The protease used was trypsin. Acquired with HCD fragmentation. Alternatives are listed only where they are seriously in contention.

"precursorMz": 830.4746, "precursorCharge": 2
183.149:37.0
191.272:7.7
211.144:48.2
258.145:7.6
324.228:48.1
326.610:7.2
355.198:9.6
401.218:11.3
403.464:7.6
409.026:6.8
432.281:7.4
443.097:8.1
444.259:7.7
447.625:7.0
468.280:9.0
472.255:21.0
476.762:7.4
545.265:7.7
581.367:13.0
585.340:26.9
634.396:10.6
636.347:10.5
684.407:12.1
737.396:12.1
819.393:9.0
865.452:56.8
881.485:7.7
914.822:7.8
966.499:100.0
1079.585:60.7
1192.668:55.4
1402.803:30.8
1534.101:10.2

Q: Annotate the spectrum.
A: 966.499 is y10; 1079.585 is y11; 865.452 is y9; 1192.668 is y12; 211.144 is int. IP; 324.228 is int. IPI; 183.149 is int. IP-CO; 1402.803 is y14; 581.367 is b6; 737.396 is y7; 636.347 is y6; 355.198 is b4; 468.280 is b5; 258.145 is b3

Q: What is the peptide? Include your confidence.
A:
  SGIPILITGATGYIGAR - very high, 99%

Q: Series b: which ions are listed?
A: b3, b4, b5 and b6.

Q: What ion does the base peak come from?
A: m/z 966.499 corresponds to y10, i.e. the last 10 residues (TGATGYIGAR), charge 1+.